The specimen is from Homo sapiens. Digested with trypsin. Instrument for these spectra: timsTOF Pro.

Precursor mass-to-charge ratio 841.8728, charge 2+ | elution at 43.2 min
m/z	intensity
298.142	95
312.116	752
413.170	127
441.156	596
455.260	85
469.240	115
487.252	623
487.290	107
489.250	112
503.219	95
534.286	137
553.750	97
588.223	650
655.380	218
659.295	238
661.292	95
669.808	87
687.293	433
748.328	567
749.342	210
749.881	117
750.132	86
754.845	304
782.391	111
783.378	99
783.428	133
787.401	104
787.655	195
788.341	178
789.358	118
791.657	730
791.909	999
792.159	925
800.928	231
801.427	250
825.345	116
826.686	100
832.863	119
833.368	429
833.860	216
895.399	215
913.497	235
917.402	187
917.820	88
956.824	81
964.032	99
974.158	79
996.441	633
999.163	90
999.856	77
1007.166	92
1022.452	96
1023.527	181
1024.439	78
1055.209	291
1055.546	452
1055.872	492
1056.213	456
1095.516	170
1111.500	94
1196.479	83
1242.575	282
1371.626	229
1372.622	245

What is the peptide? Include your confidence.
1. C[Propionamide]HEFVTFSC[Propionamide]PGADK	99%

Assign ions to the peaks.
487.252 y5; 661.292 y6; 748.328 y7; 895.399 y8; 996.441 y9; 1095.516 y10; 1242.575 y11; 1371.626 y12; 754.845 y13++; 312.116 b2; 441.156 b3; 588.223 b4; 687.293 b5; 788.341 b6; 1022.452 b8; 1196.479 b9; 469.240 y5-H2O; 917.402 b7-H2O; 659.295 a5; 832.863 precursor-H2O++; 1372.622 y12 isotope

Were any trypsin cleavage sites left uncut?
None were missed.